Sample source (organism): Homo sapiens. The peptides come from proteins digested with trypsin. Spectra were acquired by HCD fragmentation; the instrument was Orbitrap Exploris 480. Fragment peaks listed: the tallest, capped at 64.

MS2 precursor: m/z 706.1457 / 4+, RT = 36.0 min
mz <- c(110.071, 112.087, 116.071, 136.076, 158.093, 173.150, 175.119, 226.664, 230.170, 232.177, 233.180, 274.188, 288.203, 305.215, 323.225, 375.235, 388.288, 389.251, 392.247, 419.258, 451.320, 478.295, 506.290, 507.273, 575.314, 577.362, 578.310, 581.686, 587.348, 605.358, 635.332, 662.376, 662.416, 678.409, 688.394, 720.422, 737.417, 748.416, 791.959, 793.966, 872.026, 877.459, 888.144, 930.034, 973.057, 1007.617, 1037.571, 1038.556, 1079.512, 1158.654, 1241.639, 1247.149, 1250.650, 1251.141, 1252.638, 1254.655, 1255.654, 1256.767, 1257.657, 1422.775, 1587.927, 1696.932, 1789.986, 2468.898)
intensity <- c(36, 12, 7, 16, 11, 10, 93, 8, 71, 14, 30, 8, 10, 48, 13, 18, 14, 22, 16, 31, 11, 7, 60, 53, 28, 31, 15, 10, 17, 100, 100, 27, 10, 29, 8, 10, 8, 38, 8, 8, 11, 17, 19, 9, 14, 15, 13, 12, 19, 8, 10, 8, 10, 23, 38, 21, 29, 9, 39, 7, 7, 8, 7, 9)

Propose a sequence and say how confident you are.
(+304.21)-SDAGLESDTAMK(+304.21)K(+304.21)GETLR (confidence 0.99)

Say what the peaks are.
| m/z | ion |
|---|---|
| 112.087 | immonium R-NH3 |
| 158.093 | y1-NH3 |
| 175.119 | y1 |
| 288.203 | y2 |
| 305.215 | tag ion |
| 389.251 | y3 |
| 392.247 | b1 |
| 507.273 | b2 |
| 575.314 | y5 |
| 578.310 | b3 |
| 581.686 | y10^3+ |
| 635.332 | b4 |
| 720.422 | a5 |
| 748.416 | b5 |
| 872.026 | y10^2+ |
| 877.459 | b6 |
| 973.057 | y12^2+ |
| 1007.617 | y6 |
| 1037.571 | y13^2+ |
| 1079.512 | b8 |

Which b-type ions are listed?
b1, b2, b3, b4, b5, b6 and b8.

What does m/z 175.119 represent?
The identity of the m/z 175.119 peak is y1: the last residue (R), charge 1+.

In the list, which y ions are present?
y1, y2, y3, y5, y6, y10, y12 and y13.